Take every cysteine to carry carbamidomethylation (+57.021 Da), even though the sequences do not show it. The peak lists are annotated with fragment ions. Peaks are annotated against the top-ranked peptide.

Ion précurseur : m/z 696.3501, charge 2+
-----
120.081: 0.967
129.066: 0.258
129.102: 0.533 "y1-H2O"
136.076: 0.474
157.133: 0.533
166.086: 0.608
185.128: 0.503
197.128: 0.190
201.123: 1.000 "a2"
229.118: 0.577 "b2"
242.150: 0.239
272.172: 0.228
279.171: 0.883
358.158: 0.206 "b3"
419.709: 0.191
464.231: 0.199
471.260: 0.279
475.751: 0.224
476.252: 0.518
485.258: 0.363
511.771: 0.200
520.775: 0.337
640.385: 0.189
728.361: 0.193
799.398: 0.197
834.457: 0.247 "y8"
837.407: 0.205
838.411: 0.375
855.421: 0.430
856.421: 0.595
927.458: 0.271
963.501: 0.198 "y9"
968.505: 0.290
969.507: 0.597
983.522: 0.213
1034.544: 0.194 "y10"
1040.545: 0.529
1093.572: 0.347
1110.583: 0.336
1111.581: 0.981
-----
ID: DLEAEGAMALLMK
Est. probability: 0.85
Modified residues: none
Elemental formula: C59H102N14O20S2
Precursor mass error: +1.5 ppm
Bond coverage: 4 of 12
Measured neutral mass: 1390.686 Da

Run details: Digested with trypsin. Fragmentation: HCD; instrument: Orbitrap Exploris 480.